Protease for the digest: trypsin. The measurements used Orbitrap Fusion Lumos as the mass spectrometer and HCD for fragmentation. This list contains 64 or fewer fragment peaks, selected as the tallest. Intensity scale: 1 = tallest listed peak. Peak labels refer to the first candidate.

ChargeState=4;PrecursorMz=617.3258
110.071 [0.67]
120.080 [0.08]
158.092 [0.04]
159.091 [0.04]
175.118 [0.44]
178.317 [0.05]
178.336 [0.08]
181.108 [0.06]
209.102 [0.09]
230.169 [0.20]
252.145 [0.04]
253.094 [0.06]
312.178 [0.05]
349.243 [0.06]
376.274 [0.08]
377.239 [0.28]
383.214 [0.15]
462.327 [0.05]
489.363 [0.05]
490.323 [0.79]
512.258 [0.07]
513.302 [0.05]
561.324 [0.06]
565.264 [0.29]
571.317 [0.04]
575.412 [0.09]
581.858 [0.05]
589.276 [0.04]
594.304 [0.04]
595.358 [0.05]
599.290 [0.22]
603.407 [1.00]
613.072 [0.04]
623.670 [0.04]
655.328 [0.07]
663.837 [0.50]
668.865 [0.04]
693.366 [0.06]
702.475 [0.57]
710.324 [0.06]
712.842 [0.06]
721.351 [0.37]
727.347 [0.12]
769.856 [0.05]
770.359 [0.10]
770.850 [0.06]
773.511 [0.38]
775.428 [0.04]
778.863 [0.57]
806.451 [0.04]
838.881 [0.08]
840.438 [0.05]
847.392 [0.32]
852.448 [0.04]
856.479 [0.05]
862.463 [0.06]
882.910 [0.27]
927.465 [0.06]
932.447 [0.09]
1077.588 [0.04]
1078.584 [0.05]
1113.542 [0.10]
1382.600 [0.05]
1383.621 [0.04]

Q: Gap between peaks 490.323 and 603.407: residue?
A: That is a gap of 113.084, so it matches leucine or isoleucine (L/I) (residue mass 113.084).

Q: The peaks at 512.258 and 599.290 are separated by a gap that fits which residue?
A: Gap: 87.032 | Match: serine (S) | Residue mass: 87.032

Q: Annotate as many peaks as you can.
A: 175.118 is y1, 312.178 is y2, 383.214 is y3, 512.258 is y4, 599.290 is y5, 727.347 is y6, 840.438 is y7, 927.465 is y8, 1113.542 is y9, 663.837 is y11(2+), 721.351 is y12(2+), 778.863 is y13(2+), 847.392 is y14(2+), 565.264 is y14(3+), 882.910 is y15(2+), 932.447 is y16(2+), 377.239 is b1, 490.323 is b2, 603.407 is b3, 702.475 is b4, 773.511 is b5, 513.302 is b7(2+), 158.092 is y1-NH3, 710.324 is y6-NH3, 655.328 is y11-NH3(2+), 712.842 is y12-NH3(2+), 769.856 is y13-H2O(2+), 838.881 is y14-NH3(2+), 668.865 is b10-NH3(2+), 349.243 is a1, 462.327 is a2, 575.412 is a3, 613.072 is parent-NH3(4+), 181.108 is int. AH-CO, 209.102 is int. AH, 253.094 is int. HD, 110.071 is immonium H, 120.080 is immonium F, 159.091 is immonium W, 230.169 is tag ion

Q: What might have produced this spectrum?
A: [TMT6plex]-FLIVAHDDGRWSLQSEAHR (prob. 0.99)

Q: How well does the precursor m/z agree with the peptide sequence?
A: We calculate m/z 617.3264, so the error is -1.0 ppm.